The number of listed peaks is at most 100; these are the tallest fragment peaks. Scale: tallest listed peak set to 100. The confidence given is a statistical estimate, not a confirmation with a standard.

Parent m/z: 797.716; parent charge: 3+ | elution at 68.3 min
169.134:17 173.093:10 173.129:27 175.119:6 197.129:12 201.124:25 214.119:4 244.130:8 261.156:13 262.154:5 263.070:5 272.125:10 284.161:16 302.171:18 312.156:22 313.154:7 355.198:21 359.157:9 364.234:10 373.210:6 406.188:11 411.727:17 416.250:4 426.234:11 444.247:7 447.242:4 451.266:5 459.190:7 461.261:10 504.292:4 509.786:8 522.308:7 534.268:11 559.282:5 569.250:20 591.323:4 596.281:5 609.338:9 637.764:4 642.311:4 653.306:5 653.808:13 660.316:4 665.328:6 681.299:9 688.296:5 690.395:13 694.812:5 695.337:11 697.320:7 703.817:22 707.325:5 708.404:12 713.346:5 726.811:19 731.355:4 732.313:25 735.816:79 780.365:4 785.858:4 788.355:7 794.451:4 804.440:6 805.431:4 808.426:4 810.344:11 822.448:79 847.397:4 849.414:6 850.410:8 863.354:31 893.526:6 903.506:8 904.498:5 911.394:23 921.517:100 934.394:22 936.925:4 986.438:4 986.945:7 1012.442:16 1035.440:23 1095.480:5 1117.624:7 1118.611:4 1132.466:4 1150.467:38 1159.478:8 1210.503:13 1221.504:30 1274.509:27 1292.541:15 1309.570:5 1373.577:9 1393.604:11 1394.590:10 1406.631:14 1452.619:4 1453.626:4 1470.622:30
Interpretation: LLHSASVNVPVDM(+15.99)TTEM(+15.99)SWNK (prob. 99%)
Bond coverage: 16 of 20
From protein: Uncharacterized protein (WBGene00103107, A0A454XRW9)
Position in protein: 948-968
Residues whose order the peaks leave open: L1-H3, S18-W19, N20-K21
Fragment annotation: 921.517 is b9; 822.448 is b8; 735.816 is y12^2+; 1470.622 is y12; 1274.509 is y10; 911.394 is y7; 312.156 is internal-PVD; 703.817 is y12-CH4SO^2+; 726.811 is y12-H2O^2+; 411.727 is b8^2+; 169.134 is internal-VP-CO; 1012.442 is y8; 1406.631 is y12-CH4SO; 690.395 is b7-H2O; 1210.503 is y10-CH4SO; 261.156 is y2; 197.129 is internal-VP; 708.404 is b7; 534.268 is y4; 810.344 is y6; 461.261 is b9^2+; 364.234 is b3; 681.299 is y5; 609.338 is b6; 1373.577 is y11; 244.130 is y2-NH3; 1159.478 is y9; 509.786 is b10^2+; 903.506 is b9-H2O; 522.308 is b5; 459.190 is internal-PVDM(+15.99); 804.440 is b8-H2O; 893.526 is a9; 904.498 is b9-NH3; 263.070 is internal-DM(+15.99); 451.266 is b4; 1095.480 is y9-CH4SO; 1309.570 is y11-CH4SO; 794.451 is a8; 1453.626 is y12-H2O M+1; 591.323 is b6-H2O; 847.397 is y7-CH4SO; 1452.619 is y12-H2O; 805.431 is b8-NH3; 504.292 is b5-H2O; 637.764 is y10^2+; 214.119 is internal-VN

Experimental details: Species in the dataset: Caenorhabditis briggsae and Pristionchus pacificus. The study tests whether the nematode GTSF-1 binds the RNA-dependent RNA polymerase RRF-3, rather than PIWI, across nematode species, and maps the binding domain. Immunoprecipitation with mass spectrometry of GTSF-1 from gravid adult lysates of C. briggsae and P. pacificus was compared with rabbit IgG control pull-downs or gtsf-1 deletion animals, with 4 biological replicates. The sample: material: whole animals (gravid adults); genotype: wild type; treatment: IgG control (rabbit IgG); time: adult; extract: immunoprecipitation. Cleaved with trypsin. Setup: Q Exactive Plus, HCD.